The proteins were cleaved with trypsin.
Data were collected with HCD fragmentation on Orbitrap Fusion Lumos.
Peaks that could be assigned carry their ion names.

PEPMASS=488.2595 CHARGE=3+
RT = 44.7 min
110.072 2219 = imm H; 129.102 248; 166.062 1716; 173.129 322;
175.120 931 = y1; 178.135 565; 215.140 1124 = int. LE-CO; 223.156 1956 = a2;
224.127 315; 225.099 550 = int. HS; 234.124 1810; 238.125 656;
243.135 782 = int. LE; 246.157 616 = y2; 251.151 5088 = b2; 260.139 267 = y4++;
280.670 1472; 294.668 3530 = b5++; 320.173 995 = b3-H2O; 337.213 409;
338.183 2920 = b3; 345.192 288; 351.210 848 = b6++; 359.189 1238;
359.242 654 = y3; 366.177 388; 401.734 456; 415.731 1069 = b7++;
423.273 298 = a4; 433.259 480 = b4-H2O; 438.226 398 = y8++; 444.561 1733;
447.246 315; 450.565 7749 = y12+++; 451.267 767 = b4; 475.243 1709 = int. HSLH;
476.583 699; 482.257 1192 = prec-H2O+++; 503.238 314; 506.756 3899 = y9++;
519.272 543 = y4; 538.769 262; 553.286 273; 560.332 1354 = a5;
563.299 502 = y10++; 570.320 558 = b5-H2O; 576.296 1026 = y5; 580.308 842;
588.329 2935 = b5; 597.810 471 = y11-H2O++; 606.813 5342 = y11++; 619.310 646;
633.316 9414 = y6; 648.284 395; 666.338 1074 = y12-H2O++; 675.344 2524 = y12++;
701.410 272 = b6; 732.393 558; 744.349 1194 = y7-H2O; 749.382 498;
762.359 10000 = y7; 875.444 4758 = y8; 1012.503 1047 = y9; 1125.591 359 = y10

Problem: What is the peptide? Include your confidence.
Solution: LHSLHLEGGC[+57.0215]LAR [99%]